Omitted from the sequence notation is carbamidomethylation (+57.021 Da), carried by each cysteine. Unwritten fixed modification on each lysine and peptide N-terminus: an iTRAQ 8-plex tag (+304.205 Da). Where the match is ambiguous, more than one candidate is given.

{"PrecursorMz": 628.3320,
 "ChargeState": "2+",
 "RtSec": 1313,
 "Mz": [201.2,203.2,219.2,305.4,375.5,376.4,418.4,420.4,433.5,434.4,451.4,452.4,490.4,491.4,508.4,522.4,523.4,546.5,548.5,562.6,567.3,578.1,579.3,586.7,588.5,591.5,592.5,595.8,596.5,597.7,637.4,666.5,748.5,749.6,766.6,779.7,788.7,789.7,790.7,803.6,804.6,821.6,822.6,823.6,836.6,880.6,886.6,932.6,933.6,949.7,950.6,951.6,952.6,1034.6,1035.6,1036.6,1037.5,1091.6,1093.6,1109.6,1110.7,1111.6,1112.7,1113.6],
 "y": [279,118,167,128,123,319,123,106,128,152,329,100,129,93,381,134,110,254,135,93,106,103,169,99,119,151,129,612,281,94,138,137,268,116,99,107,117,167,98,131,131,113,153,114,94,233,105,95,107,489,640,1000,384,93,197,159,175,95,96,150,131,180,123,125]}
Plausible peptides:
1. ANEEYGLR [0.90]
Elemental formula: C47[13C]7H86N15[15N]O18
Calculated monoisotopic mass: 1254.6511 Da
Cleavages seen: 4 of 7
Peak assignments: 951.6 [b_6-NH3], 950.6 [b_6-H2O], 952.6 [b_6-NH3 13C], 508.4 [y_4], 376.4 [b_1], 748.5 [b_4], 880.6 [y_7], 591.5 [a_3], 637.4 [y_5], 490.4 [b_2], 749.6 [b_4 13C], 766.6 [y_6]

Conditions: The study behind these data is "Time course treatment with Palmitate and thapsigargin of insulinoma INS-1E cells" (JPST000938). In terms of species, the sample is from Rattus rattus. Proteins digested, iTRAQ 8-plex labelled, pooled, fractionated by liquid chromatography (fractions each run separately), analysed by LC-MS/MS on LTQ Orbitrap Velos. For digestion, trypsin was used. Instrument: LTQ Orbitrap Velos, CID. Fragment masses are of low resolution, good to about 0.5 m/z.